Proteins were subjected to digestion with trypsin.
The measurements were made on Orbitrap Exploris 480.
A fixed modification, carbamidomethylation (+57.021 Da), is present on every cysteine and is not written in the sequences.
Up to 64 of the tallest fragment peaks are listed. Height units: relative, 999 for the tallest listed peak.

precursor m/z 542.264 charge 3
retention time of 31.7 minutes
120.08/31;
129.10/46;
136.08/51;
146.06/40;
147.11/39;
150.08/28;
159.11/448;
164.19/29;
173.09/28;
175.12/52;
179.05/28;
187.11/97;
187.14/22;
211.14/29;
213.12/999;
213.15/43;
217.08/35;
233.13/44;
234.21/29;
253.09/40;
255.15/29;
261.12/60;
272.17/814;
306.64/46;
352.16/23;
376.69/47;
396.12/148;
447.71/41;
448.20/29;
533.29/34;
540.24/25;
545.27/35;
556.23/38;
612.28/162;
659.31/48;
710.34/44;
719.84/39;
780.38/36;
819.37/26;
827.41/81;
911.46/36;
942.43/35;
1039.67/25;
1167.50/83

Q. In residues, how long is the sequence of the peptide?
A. It contains 15 residues.

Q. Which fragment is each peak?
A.
- 175.12: y1
- 272.17: y2
- 545.27: y5
- 659.31: y6
- 827.41: y8
- 942.43: y9
- 540.24: y10++
- 719.84: y13++
- 187.11: b2
- 255.15: y2-NH3
- 159.11: a2
- 217.08: int. TD
- 233.13: int. PY-CO
- 253.09: int. HD
- 261.12: int. PY
- 556.23: int. PANGTD
- 612.28: int. PYVHD
- 136.08: Y immonium

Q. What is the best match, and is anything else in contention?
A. SVPYVHDPANGTDPR
Reliability: high

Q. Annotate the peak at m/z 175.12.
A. The ion y1 accounts for m/z 175.12: the last residue (R), charge 1+.

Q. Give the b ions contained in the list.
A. b2.